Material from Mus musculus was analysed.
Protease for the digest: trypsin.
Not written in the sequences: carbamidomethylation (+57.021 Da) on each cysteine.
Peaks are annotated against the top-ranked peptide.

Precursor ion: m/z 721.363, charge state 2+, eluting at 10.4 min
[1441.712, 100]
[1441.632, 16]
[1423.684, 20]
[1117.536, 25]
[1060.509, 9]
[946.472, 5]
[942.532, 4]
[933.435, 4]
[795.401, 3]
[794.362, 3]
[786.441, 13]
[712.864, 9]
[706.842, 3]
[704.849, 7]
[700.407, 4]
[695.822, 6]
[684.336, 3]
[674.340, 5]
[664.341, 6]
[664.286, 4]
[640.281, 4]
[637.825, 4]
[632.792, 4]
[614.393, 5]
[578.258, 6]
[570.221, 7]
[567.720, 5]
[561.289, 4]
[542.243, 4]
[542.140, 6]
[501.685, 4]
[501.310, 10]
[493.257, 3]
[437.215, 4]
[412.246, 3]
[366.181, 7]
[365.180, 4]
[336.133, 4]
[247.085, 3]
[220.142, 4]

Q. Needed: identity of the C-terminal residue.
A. R, that is, arginine.

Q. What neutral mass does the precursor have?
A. 1440.711 Da. Working: subtract the proton mass 1.00728 from the m/z, then multiply by 2.

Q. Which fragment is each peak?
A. 501.310 = y4, 614.393 = y5, 786.441 = y7, 946.472 = y8, 1060.509 = y9, 1117.536 = y10, 664.341 = y12++, 365.180 = b4-NH3, 1441.712 = parent

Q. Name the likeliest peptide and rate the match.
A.
* NPLGNCGDINLVR (99%)

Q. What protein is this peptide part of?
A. Probable helicase senataxin (Setx, A2AKX3), residues 2009 to 2021.

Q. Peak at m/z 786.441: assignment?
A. m/z 786.441 = y7; the last 7 residues (GDINLVR), charge 1+.

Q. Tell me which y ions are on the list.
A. y4, y5, y7, y8, y9, y10 and y12.

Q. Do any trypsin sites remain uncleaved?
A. No site was missed.